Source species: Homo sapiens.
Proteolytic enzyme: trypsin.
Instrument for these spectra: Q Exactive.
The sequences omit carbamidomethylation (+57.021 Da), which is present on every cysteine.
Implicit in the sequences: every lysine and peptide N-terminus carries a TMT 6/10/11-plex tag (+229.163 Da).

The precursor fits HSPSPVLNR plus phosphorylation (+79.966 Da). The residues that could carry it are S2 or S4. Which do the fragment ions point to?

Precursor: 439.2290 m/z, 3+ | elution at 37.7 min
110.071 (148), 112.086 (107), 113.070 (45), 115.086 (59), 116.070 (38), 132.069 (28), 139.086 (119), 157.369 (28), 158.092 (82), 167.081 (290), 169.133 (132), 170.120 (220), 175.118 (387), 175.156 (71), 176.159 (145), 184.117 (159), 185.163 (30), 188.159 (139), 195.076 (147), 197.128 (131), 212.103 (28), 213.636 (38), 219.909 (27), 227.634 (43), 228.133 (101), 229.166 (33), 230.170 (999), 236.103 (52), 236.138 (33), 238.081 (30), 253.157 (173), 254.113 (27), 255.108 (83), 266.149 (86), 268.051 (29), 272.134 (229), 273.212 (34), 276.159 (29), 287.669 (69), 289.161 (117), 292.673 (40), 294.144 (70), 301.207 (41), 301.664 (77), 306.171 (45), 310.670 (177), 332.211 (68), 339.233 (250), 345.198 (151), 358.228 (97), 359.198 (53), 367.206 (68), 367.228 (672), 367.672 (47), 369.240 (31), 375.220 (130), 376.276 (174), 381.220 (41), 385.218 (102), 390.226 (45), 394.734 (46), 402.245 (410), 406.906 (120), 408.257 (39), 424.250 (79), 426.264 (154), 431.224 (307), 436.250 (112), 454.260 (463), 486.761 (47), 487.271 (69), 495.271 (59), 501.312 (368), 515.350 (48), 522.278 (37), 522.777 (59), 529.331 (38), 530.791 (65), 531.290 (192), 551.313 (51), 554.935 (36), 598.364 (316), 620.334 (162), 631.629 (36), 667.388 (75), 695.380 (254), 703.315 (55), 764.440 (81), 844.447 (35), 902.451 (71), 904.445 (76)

The modification is assigned to S4: HSPS(+79.97)PVLNR. Evidence: b2²⁺ at 227.634, b2 at 454.260 and b3 at 551.313. Fits S4. Does not fit S2.

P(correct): 99%
Explained peaks: 110.071 is Imm-H, 112.086 is Imm-R-NH3, 158.092 is y1-NH3, 169.133 is internal PV-CO, 175.118 is y1, 184.117 is b1²⁺, 197.128 is internal PV, 227.634 is b2²⁺, 228.133 is internal LN, 230.170 is whole tag, 272.134 is y2-NH3, 276.159 is b3²⁺, 289.161 is y2, 310.670 is b4-H3PO4²⁺, 339.233 is a1, 359.198 is b5-H3PO4²⁺, 367.228 is b1, 385.218 is y3-NH3, 402.245 is y3, 426.264 is a2, 436.250 is b2-H2O, 454.260 is b2, 501.312 is y4, 551.313 is b3, 598.364 is y5, 620.334 is b4-H3PO4, 667.388 is y6-H3PO4, 764.440 is y7-H3PO4